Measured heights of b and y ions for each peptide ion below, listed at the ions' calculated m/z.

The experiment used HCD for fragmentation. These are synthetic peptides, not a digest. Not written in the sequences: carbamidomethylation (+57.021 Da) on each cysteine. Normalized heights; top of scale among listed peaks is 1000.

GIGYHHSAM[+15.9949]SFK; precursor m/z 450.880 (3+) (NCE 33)
147.113   1000 = y1+
171.113   448 = b2+
294.181   243 = y2+
381.213   217 = y3+
412.192   165 = y7++
480.721   628 = y8++
590.764   595 = y10++
599.286   225 = y5+
686.318   602 = y6+
823.377   892 = y7+
823.385   892 = b8+

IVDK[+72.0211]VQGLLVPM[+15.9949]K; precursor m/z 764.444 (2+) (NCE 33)
147.113   105 = y1+
213.160   94 = b2+
294.148   57 = y2+
328.187   47 = b3+
391.201   1000 = y3+
490.269   89 = y4+
528.303   145 = b4+
627.371   53 = b5+
716.438   27 = y6+
773.459   112 = y7+
812.451   61 = b7+
901.518   73 = y8+
925.535   98 = b8+
1000.586   65 = y9+
1315.729   46 = y11+

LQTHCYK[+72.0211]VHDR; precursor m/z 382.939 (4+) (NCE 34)
175.119   1000 = y1+
214.106   275 = y3++
290.146   407 = y2+
363.698   88 = y5++
427.205   844 = y3+
445.230   149 = y6++
526.273   630 = y4+
726.389   307 = y5+
889.453   117 = y6+

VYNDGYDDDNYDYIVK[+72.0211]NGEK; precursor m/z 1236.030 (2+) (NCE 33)
147.113   99 = y1+
263.139   253 = b2+
333.177   368 = y3+
447.220   722 = y4+
647.336   1000 = y5+
746.404   846 = y6+
859.488   315 = y7+
1022.552   391 = y8+
1137.579   192 = y9+
1300.642   146 = y10+
1529.712   150 = y12+
1644.739   134 = y13+

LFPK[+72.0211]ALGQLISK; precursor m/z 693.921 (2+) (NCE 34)
147.113   224 = y1+
234.145   380 = y2+
261.160   211 = b2+
347.229   103 = y3+
358.213   48 = b3+
460.313   58 = y4+
563.845   1000 = y10++
645.393   151 = y6+
758.477   174 = y7+
829.514   456 = y8+
1029.630   169 = y9+
1126.683   480 = y10+

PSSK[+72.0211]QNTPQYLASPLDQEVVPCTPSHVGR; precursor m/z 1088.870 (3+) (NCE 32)
175.119   1000 = y1+
185.092   245 = b2+
232.140   291 = y2+
331.209   94 = y3+
472.240   209 = b4+
505.745   166 = y9++
600.299   320 = b5+
652.353   82 = y6+
658.828   151 = b11++
694.346   113 = b12++
714.342   74 = b6+
737.862   79 = b13++
753.400   374 = y7+
786.389   289 = b14++
815.389   446 = b7+
900.444   80 = b16++
1010.484   95 = y9+
1040.501   373 = b9+
1113.055   63 = y20++
1203.564   48 = b10+
1337.663   96 = y12+
1387.685   168 = b12+
1474.717   294 = b13+

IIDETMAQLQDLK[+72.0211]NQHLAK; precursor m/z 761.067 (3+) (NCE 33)
147.113   446 = y1+
218.150   271 = y2+
227.175   546 = b2+
331.234   316 = y3+
342.202   391 = b3+
468.293   331 = y4+
710.394   601 = y6+
754.415   169 = y12++
789.934   192 = y13++
905.978   184 = y15++
910.510   784 = y7+
1023.595   343 = y8+
1028.012   244 = y17++
1138.621   1000 = y9+
1266.680   888 = y10+
1379.764   734 = y11+
1507.823   259 = y12+
1578.860   313 = y13+

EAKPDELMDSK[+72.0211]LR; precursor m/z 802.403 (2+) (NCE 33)
175.119   72 = y1+
201.087   10 = b2+
288.203   15 = y2+
329.182   21 = b3+
426.235   13 = b4+
488.319   11 = y3+
541.262   11 = b5+
575.351   160 = y4+
638.316   75 = y10++
690.378   65 = y5+
702.364   124 = y11++
821.419   132 = y6+
934.503   126 = y7+
1063.545   154 = y8+
1116.488   7 = b10+
1178.572   103 = y9+
1275.625   1000 = y10+

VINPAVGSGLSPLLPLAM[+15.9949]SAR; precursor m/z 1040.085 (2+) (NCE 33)
175.119   483 = y1+
213.160   315 = b2+
327.203   549 = b3+
424.255   177 = b4+
495.293   344 = b5+
594.361   285 = b6+
761.397   994 = y7+
874.482   169 = y8+
1084.618   1000 = y10+
1171.650   756 = y11+
1341.756   236 = y13+
1485.809   913 = y15+
1584.878   176 = y16+

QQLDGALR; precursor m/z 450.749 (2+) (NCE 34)
175.119   1000 = y1+
257.124   311 = b2+
288.203   293 = y2+
370.208   161 = b3+
416.262   567 = y4+
531.289   32 = y5+
726.378   42 = b7+

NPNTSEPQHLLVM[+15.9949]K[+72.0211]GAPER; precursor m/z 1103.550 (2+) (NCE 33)
175.119   444 = y1+
212.103   564 = b2+
326.146   197 = b3+
401.214   470 = y3+
427.194   291 = b4+
472.251   248 = y4+
529.273   441 = y5+
643.268   360 = b6+
669.864   170 = y11++
729.389   361 = y6+
782.419   375 = y13++
876.424   328 = y7+
940.980   161 = y16++
975.493   315 = y8+
1005.438   162 = b9+
1046.528   320 = y18++
1088.577   606 = y9+
1118.522   221 = b10+
1201.661   404 = y10+
1231.607   186 = b11+
1338.720   332 = y11+
1466.778   127 = y12+
1563.831   1000 = y13+
1692.874   140 = y14+